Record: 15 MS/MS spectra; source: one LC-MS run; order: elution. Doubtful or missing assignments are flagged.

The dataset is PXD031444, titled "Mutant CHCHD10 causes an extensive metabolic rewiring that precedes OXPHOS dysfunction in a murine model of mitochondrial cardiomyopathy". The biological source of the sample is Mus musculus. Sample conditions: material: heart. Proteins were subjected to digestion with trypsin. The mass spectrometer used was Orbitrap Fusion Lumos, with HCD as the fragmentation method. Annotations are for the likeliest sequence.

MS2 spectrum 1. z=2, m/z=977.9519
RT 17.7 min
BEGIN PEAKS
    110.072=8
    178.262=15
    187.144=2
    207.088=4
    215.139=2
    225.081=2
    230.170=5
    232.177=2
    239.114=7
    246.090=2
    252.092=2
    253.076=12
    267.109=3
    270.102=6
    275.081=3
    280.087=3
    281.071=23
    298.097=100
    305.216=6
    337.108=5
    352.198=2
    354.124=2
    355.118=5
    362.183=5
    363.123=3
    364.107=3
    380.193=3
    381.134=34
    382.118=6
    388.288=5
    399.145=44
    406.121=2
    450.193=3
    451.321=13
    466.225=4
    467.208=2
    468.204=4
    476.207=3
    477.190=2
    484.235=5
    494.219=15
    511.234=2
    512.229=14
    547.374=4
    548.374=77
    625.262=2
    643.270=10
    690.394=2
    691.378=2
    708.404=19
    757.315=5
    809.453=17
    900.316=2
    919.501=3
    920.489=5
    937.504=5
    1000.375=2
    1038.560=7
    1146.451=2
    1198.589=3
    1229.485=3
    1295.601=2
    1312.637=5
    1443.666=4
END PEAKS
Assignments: y1 at 451.321, y2 at 548.374, y3 at 708.404, y4 at 809.453, y5 at 937.504, y6 at 1038.560, y7 at 1198.589, y8 at 1312.637, y9 at 1443.666, b2 at 298.097, b3 at 399.145, b4 at 512.229, b5 at 643.270, b6 at 757.315, b9 at 1146.451, y3-18 at 690.394, y3-17 at 691.378, y5-18 at 919.501, y5-17 at 920.489, y8-17 at 1295.601, b2-18 at 280.087, b3-18 at 381.134, b4-18 at 494.219, b5-18 at 625.262, b7-17 at 900.316, b8-18 at 1000.375, b10-18 at 1229.485, a2 at 270.102, a4 at 484.235, internal-TI-28 at 187.144, internal-TI at 215.139, internal-HT at 239.114, internal-MN at 246.090, internal-NC[Carbamidomethyl] at 275.081, internal-HTI at 352.198, internal-MNC[Carbamidomethyl] at 406.121, immonium H at 110.072, cleaved tag at 305.216
Interpretation: C[Carbamidomethyl]HTIMNC[Carbamidomethyl]TQTC[Carbamidomethyl]PK[TMTpro] (very high, 99%)
PTMs: carbamidomethylation on C1, carbamidomethylation on C7, carbamidomethylation on C11 and a TMTpro tag on K13 | Backbone bonds with an ion: 11 of 12

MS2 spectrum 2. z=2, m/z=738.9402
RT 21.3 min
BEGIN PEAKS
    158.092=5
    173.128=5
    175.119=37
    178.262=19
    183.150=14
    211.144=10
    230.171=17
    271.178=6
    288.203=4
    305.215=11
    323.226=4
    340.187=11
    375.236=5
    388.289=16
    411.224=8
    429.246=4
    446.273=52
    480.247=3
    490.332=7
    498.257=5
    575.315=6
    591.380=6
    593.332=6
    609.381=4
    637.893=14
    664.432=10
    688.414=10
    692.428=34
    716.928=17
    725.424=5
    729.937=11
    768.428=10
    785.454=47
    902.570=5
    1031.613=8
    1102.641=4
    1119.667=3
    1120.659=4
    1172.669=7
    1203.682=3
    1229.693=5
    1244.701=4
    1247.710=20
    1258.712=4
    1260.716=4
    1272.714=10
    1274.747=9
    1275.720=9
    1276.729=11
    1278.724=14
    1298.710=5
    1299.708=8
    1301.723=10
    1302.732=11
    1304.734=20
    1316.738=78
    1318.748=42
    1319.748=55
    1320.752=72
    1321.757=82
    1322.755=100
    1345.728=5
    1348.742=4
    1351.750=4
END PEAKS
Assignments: y1 at 175.119, y2 at 288.203, y3 at 375.236, y4 at 446.273, y5 at 575.315, y7 at 785.454, y8^2+ at 609.381, y9^2+ at 637.893, y10^2+ at 688.414, b4 at 692.428, b6 at 902.570, b7 at 1031.613, b8 at 1102.641, y1-17 at 158.092, y2-17 at 271.178, y4-17 at 429.246, y7-17 at 768.428, a4 at 664.432, precursor-18^2+ at 729.937, internal-PIE at 340.187, internal-PIEA at 411.224, internal-PIEAS at 498.257, internal-TGK[TMTpro] at 591.380, cleaved tag at 305.215
Interpretation: TTGK[TMTpro]PIEASIR (very high, 99%)
PTMs: a TMTpro tag on K4 | Backbone bonds with an ion: 9 of 10

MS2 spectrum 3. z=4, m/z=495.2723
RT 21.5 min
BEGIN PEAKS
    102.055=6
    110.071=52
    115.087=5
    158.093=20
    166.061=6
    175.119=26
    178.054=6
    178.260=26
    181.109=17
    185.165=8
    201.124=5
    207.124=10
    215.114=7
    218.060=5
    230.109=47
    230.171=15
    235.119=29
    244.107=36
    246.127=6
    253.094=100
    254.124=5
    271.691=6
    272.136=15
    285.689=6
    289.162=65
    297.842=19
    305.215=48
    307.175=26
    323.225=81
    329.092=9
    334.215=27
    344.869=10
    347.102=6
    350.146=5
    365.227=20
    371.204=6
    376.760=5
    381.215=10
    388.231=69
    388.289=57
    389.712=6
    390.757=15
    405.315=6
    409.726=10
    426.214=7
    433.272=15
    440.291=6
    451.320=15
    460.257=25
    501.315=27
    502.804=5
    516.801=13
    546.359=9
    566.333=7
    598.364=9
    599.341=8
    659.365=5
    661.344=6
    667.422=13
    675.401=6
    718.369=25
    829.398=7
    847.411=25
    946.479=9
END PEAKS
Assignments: y1 at 175.119, y3 at 289.162, y4 at 388.231, y5 at 501.315, y6 at 661.344, y7 at 718.369, y8 at 847.411, y9 at 946.479, b2 at 253.094, b3 at 350.146, b4^2+ at 244.107, b5^2+ at 460.257, b5^3+ at 307.175, b6^2+ at 516.801, b6^3+ at 344.869, b7^2+ at 566.333, b9^2+ at 659.365, y1-17 at 158.093, y2-17 at 215.114, y3-17 at 272.136, y4-17 at 371.204, y8-18 at 829.398, internal-PH-28 at 207.124, internal-GC[Carbamidomethyl] at 218.060, internal-PH at 235.119, internal-EGC[Carbamidomethyl]-18 at 329.092, internal-EGC[Carbamidomethyl] at 347.102, internal-PHK[TMTpro] at 667.422, immonium E at 102.055, immonium H at 110.071, cleaved tag at 305.215
Interpretation: HDPHK[TMTpro]LVEGC[Carbamidomethyl]LVGGR (very high, 99%)
PTMs: a TMTpro tag on K5 and carbamidomethylation on C10 | Backbone bonds with an ion: 12 of 14

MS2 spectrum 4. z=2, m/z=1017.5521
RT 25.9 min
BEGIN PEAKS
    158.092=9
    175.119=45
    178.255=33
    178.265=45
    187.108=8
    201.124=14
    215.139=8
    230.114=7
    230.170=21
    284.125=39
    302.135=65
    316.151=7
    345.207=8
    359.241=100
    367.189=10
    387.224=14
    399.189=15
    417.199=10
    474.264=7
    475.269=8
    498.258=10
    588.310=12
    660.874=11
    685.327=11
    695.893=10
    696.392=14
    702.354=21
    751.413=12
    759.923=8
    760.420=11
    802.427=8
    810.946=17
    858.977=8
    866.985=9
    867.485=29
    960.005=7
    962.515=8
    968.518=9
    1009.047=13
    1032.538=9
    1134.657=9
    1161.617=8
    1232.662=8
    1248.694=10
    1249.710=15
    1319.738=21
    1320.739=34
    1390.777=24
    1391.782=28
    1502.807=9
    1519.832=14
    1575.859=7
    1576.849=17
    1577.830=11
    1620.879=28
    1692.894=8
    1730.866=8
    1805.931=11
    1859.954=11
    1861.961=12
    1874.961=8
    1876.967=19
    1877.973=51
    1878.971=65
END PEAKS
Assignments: y1 at 175.119, y3 at 359.241, y4 at 474.264, y5 at 588.310, y6 at 702.354, y7 at 1134.657, y8 at 1248.694, y9 at 1319.738, y10 at 1390.777, y10^2+ at 695.893, y11^2+ at 759.923, y13^2+ at 866.985, b2 at 187.108, b3 at 302.135, y1-17 at 158.092, y6-17 at 685.327, y11-17^2+ at 751.413, b3-18 at 284.125, b5-18 at 498.258, internal-SDL at 316.151, internal-SDLT at 417.199, y10^2+ M+1 at 696.392, y11^2+ M+1 at 760.420, y9 M+1 at 1320.739, y10 M+1 at 1391.782
Interpretation: VSDLTQAANK[TMTpro]NNDALR (very high, 99%)
PTMs: a TMTpro tag on K10 | Backbone bonds with an ion: 12 of 15

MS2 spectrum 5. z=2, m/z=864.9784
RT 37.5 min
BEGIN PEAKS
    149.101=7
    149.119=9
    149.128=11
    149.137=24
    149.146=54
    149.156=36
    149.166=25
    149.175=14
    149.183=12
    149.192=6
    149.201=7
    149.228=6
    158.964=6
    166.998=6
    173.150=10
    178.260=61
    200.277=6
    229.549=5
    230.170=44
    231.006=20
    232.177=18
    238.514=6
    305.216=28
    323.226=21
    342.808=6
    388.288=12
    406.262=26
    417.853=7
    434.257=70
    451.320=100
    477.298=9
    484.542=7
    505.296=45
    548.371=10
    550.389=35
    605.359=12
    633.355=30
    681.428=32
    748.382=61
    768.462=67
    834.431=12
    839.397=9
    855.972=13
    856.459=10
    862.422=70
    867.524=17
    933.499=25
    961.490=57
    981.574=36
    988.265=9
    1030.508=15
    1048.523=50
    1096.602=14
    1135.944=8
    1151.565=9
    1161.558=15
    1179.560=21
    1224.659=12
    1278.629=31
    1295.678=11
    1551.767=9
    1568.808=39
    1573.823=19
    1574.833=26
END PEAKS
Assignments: y1 at 451.320, y2 at 550.389, y3 at 681.428, y4 at 768.462, y5 at 867.524, y6 at 981.574, y7 at 1096.602, y8 at 1224.659, b1 at 434.257, b2 at 505.296, b3 at 633.355, b4 at 748.382, b5 at 862.422, b6 at 961.490, b7 at 1048.523, b8 at 1179.560, b9 at 1278.629, b7-18 at 1030.508, b8-18 at 1161.558, a1 at 406.262, a2 at 477.298, a3 at 605.359, a5 at 834.431, a6 at 933.499, a8 at 1151.565, precursor-18^2+ at 855.972, precursor-17^2+ at 856.459, cleaved tag at 305.216
Interpretation: [TMTpro]-EAQN[Deamidated]NVSMVK[TMTpro] (very high, 99%)
PTMs: a TMTpro tag on the N-terminus, deamidation on N4 and a TMTpro tag on K10 | Backbone bonds with an ion: 9 of 9

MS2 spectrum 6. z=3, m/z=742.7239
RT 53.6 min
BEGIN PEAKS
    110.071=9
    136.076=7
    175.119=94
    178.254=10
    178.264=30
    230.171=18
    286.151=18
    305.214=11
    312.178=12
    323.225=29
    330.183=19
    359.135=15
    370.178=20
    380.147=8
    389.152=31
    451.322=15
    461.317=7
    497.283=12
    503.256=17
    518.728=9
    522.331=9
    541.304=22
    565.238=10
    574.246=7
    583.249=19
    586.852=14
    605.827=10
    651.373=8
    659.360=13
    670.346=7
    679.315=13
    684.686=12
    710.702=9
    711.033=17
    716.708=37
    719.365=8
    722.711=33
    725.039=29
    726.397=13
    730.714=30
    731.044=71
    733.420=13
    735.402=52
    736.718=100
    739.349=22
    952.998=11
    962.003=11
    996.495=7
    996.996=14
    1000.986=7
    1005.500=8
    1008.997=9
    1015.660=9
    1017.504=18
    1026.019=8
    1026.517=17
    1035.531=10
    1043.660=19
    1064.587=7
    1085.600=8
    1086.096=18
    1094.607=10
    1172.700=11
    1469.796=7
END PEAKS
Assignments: y1 at 175.119, y4 at 503.256, y5 at 659.360, y5^2+ at 330.183, b1 at 461.317, b6 at 1043.660, b6^2+ at 522.331, b7 at 1172.700, b7^2+ at 586.852, b8^2+ at 651.373, b13^2+ at 962.003, b14^2+ at 1026.517, y2-18 at 286.151, y8-18^2+ at 518.728, y9-18^2+ at 583.249, b13-18^2+ at 952.998, a6 at 1015.660, precursor-18^3+ at 736.718, cleaved tag at 305.214
Interpretation: [TMTpro]-RIQLVEEELDRAQER and a calcium ion in place of two protons (+37.947 Da), position not fixed by the fragments (high, 90%)

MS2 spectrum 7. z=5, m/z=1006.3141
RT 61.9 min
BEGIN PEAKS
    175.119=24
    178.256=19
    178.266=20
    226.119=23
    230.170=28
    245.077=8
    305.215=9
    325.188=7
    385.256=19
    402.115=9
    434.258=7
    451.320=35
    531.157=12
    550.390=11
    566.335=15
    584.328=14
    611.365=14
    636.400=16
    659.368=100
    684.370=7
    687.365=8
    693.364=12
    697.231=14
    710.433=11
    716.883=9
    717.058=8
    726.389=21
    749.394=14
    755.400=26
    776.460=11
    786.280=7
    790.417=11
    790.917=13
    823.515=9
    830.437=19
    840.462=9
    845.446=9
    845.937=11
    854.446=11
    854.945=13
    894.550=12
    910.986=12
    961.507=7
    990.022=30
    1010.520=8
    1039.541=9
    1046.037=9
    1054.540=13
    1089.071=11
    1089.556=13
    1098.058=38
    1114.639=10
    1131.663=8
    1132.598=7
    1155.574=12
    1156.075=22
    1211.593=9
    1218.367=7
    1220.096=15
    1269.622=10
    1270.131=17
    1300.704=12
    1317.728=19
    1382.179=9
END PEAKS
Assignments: y1 at 175.119, y3 at 385.256, y10 at 1131.663, y10^2+ at 566.335, y12 at 1317.728, y12^2+ at 659.368, y13^2+ at 716.883, y14^2+ at 790.417, y15^2+ at 854.446, y16^2+ at 910.986, y17^2+ at 961.507, y18^2+ at 990.022, y19^2+ at 1054.540, y20^2+ at 1098.058, y21^2+ at 1155.574, y22^2+ at 1220.096, y23^2+ at 1269.622, y25^2+ at 1382.179, b1 at 434.258, b5^2+ at 584.328, b10^2+ at 1039.541, b10^3+ at 693.364, b11^2+ at 1089.071, b11^3+ at 726.389, b12^2+ at 1132.598, b12^3+ at 755.400, b14^3+ at 830.437, y5-17 at 611.365, y6-17 at 710.433, y7-17 at 823.515, y8-17 at 894.550, y10-17 at 1114.639, y12-17 at 1300.704, y15-18^2+ at 845.446, y15-17^2+ at 845.937, y19-17^2+ at 1046.037, y20-17^2+ at 1089.556, y22-17^2+ at 1211.593, internal-PQ at 226.119, internal-ED at 245.077, internal-PQV at 325.188, cleaved tag at 305.215, y14^2+ M+1 at 790.917, y15^2+ M+1 at 854.945, y21^2+ M+1 at 1156.075, y23^2+ M+1 at 1270.131
Interpretation: [TMTpro]-EK[TMTpro]EGDC[Carbamidomethyl]K[TMTpro]GC[Carbamidomethyl]TVSPQVEDSEGTIQFDGEGYALVSRPIR as its M+1 isotope (high, 95%)
PTMs: a TMTpro tag on the N-terminus, a TMTpro tag on K2, carbamidomethylation on C6, a TMTpro tag on K7 and carbamidomethylation on C9 | Backbone bonds with an ion: 20 of 36

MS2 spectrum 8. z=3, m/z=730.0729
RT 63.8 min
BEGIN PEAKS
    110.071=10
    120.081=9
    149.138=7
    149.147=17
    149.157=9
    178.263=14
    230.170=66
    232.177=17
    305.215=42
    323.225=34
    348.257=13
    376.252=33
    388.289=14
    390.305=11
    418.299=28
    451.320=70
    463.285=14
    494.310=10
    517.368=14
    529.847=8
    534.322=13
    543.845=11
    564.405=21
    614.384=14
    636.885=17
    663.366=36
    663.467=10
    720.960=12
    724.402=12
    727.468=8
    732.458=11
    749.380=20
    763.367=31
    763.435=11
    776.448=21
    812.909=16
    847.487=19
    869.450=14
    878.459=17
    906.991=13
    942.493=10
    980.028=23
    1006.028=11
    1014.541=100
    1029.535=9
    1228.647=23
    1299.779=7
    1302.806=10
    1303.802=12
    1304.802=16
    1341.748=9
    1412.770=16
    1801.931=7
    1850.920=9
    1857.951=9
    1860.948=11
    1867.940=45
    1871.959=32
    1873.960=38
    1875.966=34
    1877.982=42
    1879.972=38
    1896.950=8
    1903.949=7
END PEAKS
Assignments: y1 at 451.320, y2 at 564.405, y3 at 663.467, y8 at 1228.647, y10 at 1412.770, y11^2+ at 763.435, y14^2+ at 906.991, b1 at 376.252, b2 at 463.285, b3 at 534.322, b4 at 663.366, b5 at 776.448, b6 at 847.487, a1 at 348.257, precursor-17^3+ at 724.402, cleaved tag at 305.215
Interpretation: [TMTpro]-ASAELALGENNEVLK[TMTpro] + a sodium ion in place of a proton (+21.982 Da) (site open) (high, 90%)

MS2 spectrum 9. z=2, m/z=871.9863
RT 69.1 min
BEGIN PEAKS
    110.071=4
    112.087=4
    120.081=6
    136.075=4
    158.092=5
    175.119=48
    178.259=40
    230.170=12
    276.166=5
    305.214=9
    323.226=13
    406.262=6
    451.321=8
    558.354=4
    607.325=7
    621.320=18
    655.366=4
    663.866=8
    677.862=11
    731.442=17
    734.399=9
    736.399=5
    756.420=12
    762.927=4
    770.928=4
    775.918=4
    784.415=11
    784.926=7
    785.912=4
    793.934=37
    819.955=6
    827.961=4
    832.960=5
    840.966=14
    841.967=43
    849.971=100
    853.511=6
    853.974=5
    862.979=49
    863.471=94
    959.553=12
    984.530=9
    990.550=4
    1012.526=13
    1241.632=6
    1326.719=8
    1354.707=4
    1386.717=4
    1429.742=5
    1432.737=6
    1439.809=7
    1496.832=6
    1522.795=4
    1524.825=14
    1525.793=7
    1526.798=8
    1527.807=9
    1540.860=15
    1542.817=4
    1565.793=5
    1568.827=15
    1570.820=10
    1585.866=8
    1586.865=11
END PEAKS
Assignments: y1 at 175.119, y2 at 276.166, y6 at 731.442, y8 at 959.553, b1 at 406.262, b4 at 784.415, b6 at 1012.526, b8 at 1241.632, b9 at 1354.707, y1-17 at 158.092, a4 at 756.420, a6 at 984.530, a9 at 1326.719, precursor-18^2+ at 862.979, precursor-17^2+ at 863.471, immonium R-17 at 112.087, cleaved tag at 305.214
Interpretation: [TMTpro]-TINEVETQILTR with a sodium ion in place of a proton (+21.982 Da); the site is not settled (high, 90%)

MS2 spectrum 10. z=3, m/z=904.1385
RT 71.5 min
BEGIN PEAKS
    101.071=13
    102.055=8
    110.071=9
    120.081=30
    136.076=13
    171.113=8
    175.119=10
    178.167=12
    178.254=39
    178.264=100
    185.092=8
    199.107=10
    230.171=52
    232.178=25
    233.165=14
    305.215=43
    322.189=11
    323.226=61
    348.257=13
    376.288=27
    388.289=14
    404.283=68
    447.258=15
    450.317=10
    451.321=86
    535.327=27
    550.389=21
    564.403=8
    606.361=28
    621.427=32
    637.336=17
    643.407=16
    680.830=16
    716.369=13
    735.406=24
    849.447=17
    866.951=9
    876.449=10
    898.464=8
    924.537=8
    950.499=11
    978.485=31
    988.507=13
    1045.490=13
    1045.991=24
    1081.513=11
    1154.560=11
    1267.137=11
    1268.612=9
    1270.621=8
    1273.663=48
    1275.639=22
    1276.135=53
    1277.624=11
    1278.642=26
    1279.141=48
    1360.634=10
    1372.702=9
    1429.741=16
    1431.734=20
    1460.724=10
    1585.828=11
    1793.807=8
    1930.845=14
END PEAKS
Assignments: y1 at 451.321, y2 at 550.389, y3 at 621.427, y6 at 924.537, y9 at 1273.663, y9^2+ at 637.336, y10 at 1372.702, y11 at 1429.741, y13 at 1585.828, y14^2+ at 866.951, y16^2+ at 988.507, b1 at 404.283, b2 at 535.327, b3 at 606.361, b4 at 735.406, b5 at 849.447, b6 at 978.485, a1 at 376.288, a6 at 950.499, precursor-17^3+ at 898.464, immonium E at 102.055, immonium F at 120.081, cleaved tag at 305.215
Interpretation: [TMTpro]-VMAENEFGVGVPTETSDAVK[TMTpro] and a sodium ion in place of a proton (+21.982 Da), position not fixed by the fragments (high, 90%)

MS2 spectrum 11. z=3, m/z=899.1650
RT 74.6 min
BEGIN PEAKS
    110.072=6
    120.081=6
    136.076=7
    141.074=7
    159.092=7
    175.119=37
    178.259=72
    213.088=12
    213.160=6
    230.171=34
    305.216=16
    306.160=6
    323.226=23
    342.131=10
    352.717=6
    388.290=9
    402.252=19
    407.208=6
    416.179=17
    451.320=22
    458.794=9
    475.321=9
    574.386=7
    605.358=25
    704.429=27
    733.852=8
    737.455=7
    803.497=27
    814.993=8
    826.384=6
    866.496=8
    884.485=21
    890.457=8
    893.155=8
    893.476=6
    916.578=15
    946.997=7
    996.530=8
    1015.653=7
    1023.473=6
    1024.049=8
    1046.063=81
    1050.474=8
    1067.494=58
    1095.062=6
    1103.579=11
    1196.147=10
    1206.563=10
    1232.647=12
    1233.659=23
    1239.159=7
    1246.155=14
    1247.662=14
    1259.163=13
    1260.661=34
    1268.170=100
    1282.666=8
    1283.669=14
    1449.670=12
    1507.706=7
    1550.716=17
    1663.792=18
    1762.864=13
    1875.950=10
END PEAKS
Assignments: y1 at 175.119, y2 at 306.160, y3 at 407.208, y7 at 826.384, y10 at 1067.494, y13^2+ at 733.852, y16^2+ at 890.457, y17^2+ at 946.997, y18^2+ at 996.530, y19^2+ at 1046.063, y20^2+ at 1103.579, b3 at 605.358, b4 at 704.429, b4^2+ at 352.717, b5 at 803.497, b5^2+ at 402.252, b6 at 916.578, b6^2+ at 458.794, b7 at 1015.653, b12^2+ at 814.993, y10-17 at 1050.474, y11-17 at 1206.563, y13-17 at 1449.670, y14-17 at 1550.716, y15-17 at 1663.792, y16-17 at 1762.864, y17-17 at 1875.950, y20-17^2+ at 1095.062, precursor-18^3+ at 893.155, internal-VI at 213.160, immonium F at 120.081, immonium W at 159.092, cleaved tag at 305.216
Interpretation: [TMTpro]-KGDVVIVLTGWRPGSGFTNTMR (high, 90%) or K[TMTpro]GDVVIVLTGWRPGSGFTNTMR (very low, 10%)
PTMs: a TMTpro tag on the N-terminus | Backbone bonds with an ion: 12 of 21

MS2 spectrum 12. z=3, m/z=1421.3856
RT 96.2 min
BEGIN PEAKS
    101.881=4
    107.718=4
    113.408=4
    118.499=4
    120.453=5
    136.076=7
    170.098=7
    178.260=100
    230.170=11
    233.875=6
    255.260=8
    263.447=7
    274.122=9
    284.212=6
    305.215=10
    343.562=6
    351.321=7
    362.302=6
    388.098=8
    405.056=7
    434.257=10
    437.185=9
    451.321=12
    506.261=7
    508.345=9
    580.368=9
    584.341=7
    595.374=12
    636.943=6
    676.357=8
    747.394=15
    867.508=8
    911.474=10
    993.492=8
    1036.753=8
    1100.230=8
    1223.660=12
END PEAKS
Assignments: y1 at 451.321, y2 at 508.345, y3 at 595.374, y6 at 911.474, b1 at 434.257, b3 at 676.357, b4 at 747.394, b8 at 1223.660, b6-18 at 993.492, immonium Y at 136.076, cleaved tag at 305.215
Interpretation: [TMTpro]-EQNAYTLVIEAVK[TMTpro]TEDEGEYVC[Carbamidomethyl]EASNDSGK[TMTpro] as its M+1 isotope (high, 90%)
PTMs: a TMTpro tag on the N-terminus, a TMTpro tag on K13, carbamidomethylation on C22 and a TMTpro tag on K30 | Backbone bonds with an ion: 8 of 29

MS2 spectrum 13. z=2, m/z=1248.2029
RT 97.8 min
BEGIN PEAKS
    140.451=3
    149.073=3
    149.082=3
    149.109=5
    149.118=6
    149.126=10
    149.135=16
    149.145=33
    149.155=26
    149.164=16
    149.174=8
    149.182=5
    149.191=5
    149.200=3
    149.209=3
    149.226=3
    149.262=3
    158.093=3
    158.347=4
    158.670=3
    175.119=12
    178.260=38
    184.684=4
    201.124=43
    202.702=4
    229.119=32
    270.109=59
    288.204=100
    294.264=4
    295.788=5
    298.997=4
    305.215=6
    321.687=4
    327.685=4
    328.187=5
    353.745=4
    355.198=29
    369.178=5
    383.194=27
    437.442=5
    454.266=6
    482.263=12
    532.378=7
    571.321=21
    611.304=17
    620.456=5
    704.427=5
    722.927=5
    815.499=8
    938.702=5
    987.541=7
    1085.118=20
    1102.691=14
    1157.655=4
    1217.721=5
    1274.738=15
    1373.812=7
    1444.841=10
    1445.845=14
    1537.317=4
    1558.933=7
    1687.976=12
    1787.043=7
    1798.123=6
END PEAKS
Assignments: y1 at 175.119, y2 at 288.204, y5 at 571.321, y7 at 1102.691, y8 at 1217.721, y9 at 1274.738, y10 at 1373.812, y11 at 1444.841, y11^2+ at 722.927, b2 at 229.119, b3 at 328.187, b5 at 482.263, y1-17 at 158.093, a2 at 201.124, a5 at 454.266, internal-PGD at 270.109, internal-VPGD at 369.178, internal-PGDI at 383.194, internal-PGDIVE at 611.304, internal-VGDK[TMTpro] at 704.427, cleaved tag at 305.215, y11 M+1 at 1445.845
Interpretation: DIVPGDIVEIAVGDK[TMTpro]VPADIR (very high, 98%)
PTMs: a TMTpro tag on K15 | Backbone bonds with an ion: 11 of 20

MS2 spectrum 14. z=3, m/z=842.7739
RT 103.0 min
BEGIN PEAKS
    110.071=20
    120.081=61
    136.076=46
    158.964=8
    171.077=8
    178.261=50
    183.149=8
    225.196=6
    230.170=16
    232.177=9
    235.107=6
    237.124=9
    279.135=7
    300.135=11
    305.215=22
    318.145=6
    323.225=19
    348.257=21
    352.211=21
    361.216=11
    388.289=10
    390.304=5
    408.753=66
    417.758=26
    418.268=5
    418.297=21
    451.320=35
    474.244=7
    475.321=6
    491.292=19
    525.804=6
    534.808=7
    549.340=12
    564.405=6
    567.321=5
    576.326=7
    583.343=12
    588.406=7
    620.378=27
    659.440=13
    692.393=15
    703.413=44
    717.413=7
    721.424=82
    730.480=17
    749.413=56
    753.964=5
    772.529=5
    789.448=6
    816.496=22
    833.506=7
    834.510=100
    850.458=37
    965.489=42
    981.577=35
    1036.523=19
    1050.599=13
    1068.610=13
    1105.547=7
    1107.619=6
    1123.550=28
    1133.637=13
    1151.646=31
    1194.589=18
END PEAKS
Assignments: y1 at 451.320, y4 at 692.393, y5 at 749.413, y6 at 850.458, y7 at 965.489, y8 at 1036.523, y9 at 1123.550, y10 at 1194.589, b1 at 418.297, b2 at 549.340, b3 at 620.378, b4 at 721.424, b5 at 834.510, b6 at 981.577, b7 at 1068.610, y7-18^2+ at 474.244, y9-18 at 1105.547, b4-18 at 703.413, b5-18 at 816.496, b7-18 at 1050.599, b8-18 at 1151.646, a1 at 390.304, internal-FS at 235.107, immonium F at 120.081, immonium Y at 136.076, cleaved tag at 305.215
Interpretation: [TMTpro]-LMATLFSTYASADTGD[Dehydrated]SGK[TMTpro] (low, 60%) or [TMTpro]-LMATLFSTYASADTGDS[Dehydrated]GK[TMTpro] (very low, 25%)

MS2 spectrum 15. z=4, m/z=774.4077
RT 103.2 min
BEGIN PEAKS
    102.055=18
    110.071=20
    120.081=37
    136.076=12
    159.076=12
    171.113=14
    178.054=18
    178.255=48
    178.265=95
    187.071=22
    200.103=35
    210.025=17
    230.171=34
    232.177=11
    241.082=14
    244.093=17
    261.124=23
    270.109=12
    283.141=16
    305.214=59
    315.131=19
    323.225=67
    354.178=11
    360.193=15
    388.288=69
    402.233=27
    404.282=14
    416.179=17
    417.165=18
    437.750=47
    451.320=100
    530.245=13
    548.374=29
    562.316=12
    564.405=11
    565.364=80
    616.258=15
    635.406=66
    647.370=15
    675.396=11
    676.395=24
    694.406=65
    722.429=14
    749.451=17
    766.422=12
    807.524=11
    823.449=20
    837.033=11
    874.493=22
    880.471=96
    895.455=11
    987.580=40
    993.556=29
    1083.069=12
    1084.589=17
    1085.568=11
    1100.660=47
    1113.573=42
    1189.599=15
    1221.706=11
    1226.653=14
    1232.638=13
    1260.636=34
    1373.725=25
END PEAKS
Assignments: y1 at 451.320, y2 at 565.364, y3 at 694.406, y4 at 823.449, y5 at 880.471, y6 at 993.556, b2 at 200.103, b3 at 315.131, b4 at 416.179, b6 at 616.258, y3-18 at 676.395, internal-PAN at 283.141, internal-PANA at 354.178, internal-DTAE at 417.165, immonium E at 102.055, immonium F at 120.081, cleaved tag at 305.214
Interpretation: AQDTAELFFEDVRLPANALLGEENK[TMTpro] (high, 90%)
PTMs: a TMTpro tag on K25 | Backbone bonds with an ion: 10 of 24